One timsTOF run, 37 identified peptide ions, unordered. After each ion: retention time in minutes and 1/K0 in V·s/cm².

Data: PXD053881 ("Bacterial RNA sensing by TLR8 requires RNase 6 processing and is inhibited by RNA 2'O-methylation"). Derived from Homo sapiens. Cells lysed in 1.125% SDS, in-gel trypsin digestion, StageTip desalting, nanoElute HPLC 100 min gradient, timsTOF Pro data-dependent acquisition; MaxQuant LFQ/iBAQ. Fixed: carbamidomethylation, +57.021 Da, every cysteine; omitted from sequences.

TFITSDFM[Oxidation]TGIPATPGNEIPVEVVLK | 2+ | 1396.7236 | 88.1 min | 1.417
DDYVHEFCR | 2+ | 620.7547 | 32.5 min | 0.912
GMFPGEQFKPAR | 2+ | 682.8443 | 38.7 min | 0.954
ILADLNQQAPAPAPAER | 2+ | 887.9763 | 44.9 min | 1.102
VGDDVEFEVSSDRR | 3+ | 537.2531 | 31.4 min | 0.794
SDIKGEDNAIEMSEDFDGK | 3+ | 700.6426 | 50.3 min | 0.860
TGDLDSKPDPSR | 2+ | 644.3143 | 7.5 min | 0.926
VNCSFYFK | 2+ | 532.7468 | 39.8 min | 0.852
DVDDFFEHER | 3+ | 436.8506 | 48.6 min | 0.750
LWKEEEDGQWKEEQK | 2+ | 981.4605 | 22.9 min | 1.150
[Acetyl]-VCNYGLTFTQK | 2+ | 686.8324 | 61.5 min | 0.939
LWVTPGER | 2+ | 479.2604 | 34.9 min | 0.808
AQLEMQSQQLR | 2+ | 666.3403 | 26.9 min | 0.944
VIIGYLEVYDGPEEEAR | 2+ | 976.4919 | 75.5 min | 1.159
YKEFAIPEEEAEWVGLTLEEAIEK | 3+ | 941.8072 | 93.6 min | 0.987
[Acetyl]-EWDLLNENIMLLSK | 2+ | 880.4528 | 94.4 min | 1.080
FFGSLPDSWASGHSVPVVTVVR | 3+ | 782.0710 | 80.2 min | 0.904
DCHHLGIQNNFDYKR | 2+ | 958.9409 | 26.0 min | 1.120
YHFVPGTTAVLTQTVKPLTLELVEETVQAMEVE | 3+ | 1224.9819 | 95.1 min | 1.182
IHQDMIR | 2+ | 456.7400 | 8.8 min | 0.818
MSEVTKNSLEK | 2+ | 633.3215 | 20.6 min | 0.927
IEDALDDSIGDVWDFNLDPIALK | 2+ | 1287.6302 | 94.1 min | 1.292
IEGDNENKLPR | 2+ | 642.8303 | 10.3 min | 0.934
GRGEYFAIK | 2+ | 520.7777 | 21.0 min | 0.865
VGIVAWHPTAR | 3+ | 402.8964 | 36.2 min | 0.745
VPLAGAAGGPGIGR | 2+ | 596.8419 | 34.5 min | 0.923
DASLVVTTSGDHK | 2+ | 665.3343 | 16.9 min | 0.970
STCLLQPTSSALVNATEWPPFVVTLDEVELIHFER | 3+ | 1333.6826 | 95.1 min | 1.176
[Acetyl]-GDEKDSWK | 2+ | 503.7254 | 10.7 min | 0.818
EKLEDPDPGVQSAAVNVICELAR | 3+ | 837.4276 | 82.9 min | 0.972
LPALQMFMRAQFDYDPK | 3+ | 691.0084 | 84.6 min | 0.879
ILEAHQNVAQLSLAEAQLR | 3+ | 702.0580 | 63.2 min | 0.913
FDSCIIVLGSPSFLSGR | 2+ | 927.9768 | 85.7 min | 1.116
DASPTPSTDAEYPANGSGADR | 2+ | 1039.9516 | 25.6 min | 1.147
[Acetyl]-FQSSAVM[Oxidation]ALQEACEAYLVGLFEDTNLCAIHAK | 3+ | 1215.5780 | 90.4 min | 1.369
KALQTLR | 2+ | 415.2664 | 6.8 min | 0.778
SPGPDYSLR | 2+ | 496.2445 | 22.5 min | 0.820